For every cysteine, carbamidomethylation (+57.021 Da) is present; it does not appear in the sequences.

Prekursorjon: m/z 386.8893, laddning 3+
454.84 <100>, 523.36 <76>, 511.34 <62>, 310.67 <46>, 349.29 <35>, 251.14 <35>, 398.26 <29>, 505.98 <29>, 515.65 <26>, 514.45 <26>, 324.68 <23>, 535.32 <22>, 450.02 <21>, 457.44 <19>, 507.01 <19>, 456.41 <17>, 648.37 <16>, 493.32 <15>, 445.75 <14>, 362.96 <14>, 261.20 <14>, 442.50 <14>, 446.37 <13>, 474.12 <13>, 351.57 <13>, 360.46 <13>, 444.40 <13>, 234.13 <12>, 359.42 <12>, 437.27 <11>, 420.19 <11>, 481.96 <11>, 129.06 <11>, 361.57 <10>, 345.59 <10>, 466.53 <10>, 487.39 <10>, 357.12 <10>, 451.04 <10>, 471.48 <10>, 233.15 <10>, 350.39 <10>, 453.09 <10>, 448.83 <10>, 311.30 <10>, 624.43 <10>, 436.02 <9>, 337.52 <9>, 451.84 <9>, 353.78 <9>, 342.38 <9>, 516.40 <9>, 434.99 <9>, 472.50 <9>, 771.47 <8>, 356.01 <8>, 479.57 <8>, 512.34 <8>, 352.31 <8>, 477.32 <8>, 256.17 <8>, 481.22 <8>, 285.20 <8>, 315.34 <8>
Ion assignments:
m/z 261.20: y2
m/z 398.26: y3
m/z 511.34: y4
m/z 256.17: y4^2
m/z 624.43: y5
m/z 771.47: y6
m/z 454.84: y7^2
m/z 523.36: y8^2
m/z 349.29: y8^3
m/z 251.14: b2
m/z 535.32: b4
m/z 648.37: b5
m/z 324.68: b5^2
m/z 450.02: b7^2
m/z 233.15: b2-H2O
m/z 512.34: y4 iso1
Peptide call: IHHFIIHNK
How sure: 99%
Modifications: none
Formula: C55H83N17O11
Cleavages seen: 7 of 8
Precursor neutral mass: 1157.646 Da

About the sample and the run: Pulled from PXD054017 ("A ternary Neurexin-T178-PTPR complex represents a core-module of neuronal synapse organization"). The study covers Mus musculus and Rattus norvegicus. The sample: material: brain membrane fraction; treatment: affinity purification with anti-GBRG2; method: Orbitrap Elite, CID top10. Proteolysis: trypsin. MS2 resolution: low (0.5 m/z tolerance).